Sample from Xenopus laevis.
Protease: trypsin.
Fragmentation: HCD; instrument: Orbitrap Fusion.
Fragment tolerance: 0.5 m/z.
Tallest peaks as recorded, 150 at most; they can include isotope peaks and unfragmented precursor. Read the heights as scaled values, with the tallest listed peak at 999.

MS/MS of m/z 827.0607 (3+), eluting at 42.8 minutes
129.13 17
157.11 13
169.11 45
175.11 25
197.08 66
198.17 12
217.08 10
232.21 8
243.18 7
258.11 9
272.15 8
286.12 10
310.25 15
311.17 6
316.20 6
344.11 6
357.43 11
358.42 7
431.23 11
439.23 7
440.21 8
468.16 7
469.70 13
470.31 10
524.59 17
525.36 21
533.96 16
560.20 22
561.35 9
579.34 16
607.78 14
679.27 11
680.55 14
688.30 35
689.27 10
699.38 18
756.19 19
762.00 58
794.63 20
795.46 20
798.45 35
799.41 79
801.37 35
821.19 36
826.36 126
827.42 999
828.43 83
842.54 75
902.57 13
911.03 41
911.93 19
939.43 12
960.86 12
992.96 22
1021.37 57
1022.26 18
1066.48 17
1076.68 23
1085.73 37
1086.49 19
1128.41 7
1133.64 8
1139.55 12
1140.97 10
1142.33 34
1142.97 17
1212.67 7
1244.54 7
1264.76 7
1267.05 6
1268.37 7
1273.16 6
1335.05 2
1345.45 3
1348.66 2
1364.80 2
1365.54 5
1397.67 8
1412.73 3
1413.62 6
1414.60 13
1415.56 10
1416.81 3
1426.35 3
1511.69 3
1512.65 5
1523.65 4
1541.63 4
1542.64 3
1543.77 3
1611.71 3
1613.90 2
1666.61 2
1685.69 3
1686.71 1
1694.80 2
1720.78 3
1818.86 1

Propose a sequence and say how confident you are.
PVIEGYHGDDQSDQHLKEQAGR (confidence 0.99)

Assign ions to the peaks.
157.11 y1-H2O
169.11 a2
175.11 y1
197.08 b2
232.21 y2
286.12 y3-NH3
310.25 b3
431.23 y4
439.23 b4
469.70 y8++
533.96 y9++
560.20 y5
561.35 y5 13C
607.78 y16+++
688.30 y6
689.27 y6 13C
762.00 y20+++
794.63 y21+++
801.37 y7
821.19 precursor-H2O+++
842.54 y15++
911.03 y16++
960.86 b17++
1021.37 y18++
1066.48 y9
1085.73 y19++
1142.33 y20++
1413.62 b13
1511.69 y13
1523.65 b14-H2O
1541.63 b14
1542.64 b14 13C
1666.61 y15-NH3

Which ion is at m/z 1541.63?
The ion b14 gives the peak at m/z 1541.63; it corresponds to the first 14 residues (PVIEGYHGDDQSDQ), charge 1+.